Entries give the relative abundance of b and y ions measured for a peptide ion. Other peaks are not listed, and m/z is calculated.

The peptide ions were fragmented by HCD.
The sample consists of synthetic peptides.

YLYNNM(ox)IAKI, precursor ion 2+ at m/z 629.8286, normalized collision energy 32
132.102 4 y1
260.197 40 y2
277.155 68 b2
331.234 22 y3
353.202 1 y6(2+)
440.218 3 b3
444.318 11 y4
491.755 5 y8(2+)
548.297 1 y9(2+)
591.353 9 y5
668.304 4 b5
705.396 19 y6
815.339 6 b6
819.439 42 y7
928.423 1 b7
982.503 100 y8
1095.587 16 y9

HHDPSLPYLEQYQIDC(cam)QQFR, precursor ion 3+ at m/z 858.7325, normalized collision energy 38
175.119 36 y1
275.125 41 b2
322.187 19 y2
344.164 4 b6(2+)
390.152 48 b3
392.690 39 b7(2+)
450.246 17 y3
474.222 16 b8(2+)
530.764 8 b9(2+)
574.237 13 b5
578.305 14 y4
595.285 9 b10(2+)
659.315 22 b11(2+)
687.321 100 b6
738.335 95 y5
853.362 92 y6
947.437 48 b8
966.446 69 y7
1060.521 18 b9
1094.505 42 y8
1189.564 16 b10
1257.568 38 y9
1385.627 5 y10

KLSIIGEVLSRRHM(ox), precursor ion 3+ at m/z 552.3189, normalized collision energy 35
166.053 53 y1
242.186 13 b2
303.112 3 y2
329.218 2 b3
371.229 2 b7(2+)
442.302 2 b4
457.753 7 y7(2+)
459.213 1 y3
520.821 1 b10(2+)
550.785 12 y9(2+)
607.327 21 y10(2+)
663.869 12 y11(2+)
707.385 100 y12(2+)
763.927 49 y13(2+)

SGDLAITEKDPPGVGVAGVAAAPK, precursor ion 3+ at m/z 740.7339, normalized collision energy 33
145.061 12 b2
147.113 18 y1
244.166 100 y2
260.088 98 b3
315.203 25 y3
373.172 34 b4
386.240 16 y4
444.209 83 b5
457.277 16 y5
547.322 16 y13(2+)
556.345 8 y6
557.293 21 b6
595.848 75 y14(2+)
613.367 54 y7
653.362 4 y15(2+)
658.341 23 b7
684.404 70 y8
717.409 9 y16(2+)
781.930 5 y17(2+)
783.472 13 y9
832.454 18 y18(2+)
840.494 60 y10
882.462 8 b19(2+)
888.996 14 y19(2+)
915.478 5 b9
924.515 8 y20(2+)
939.562 5 y11
996.584 14 y12
1030.505 27 b10
1093.636 20 y13
1190.689 50 y14

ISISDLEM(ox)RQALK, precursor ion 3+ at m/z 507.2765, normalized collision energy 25
147.113 1 y1
201.123 14 b2
260.197 1 y2
314.207 1 b3
331.234 1 y3
381.718 1 y6(2+)
401.239 1 b4
446.239 1 y7(2+)
502.781 4 y8(2+)
516.266 1 b5
531.268 1 b9(2+)
560.295 4 y9(2+)
595.298 1 b10(2+)
603.811 31 y10(2+)
615.394 1 y5
629.350 1 b6
630.816 1 b11(2+)
660.353 64 y11(2+)
703.869 100 y12(2+)
762.429 1 y6
891.472 1 y7
1206.615 1 y10
1260.625 1 b11

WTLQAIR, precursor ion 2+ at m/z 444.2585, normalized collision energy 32
175.119 26 y1
244.153 1 y4(2+)
288.134 9 b2
288.203 10 y2
300.695 1 y5(2+)
359.240 33 y3
401.218 2 b3
487.299 54 y4
529.277 1 b4
600.383 100 y5
701.430 87 y6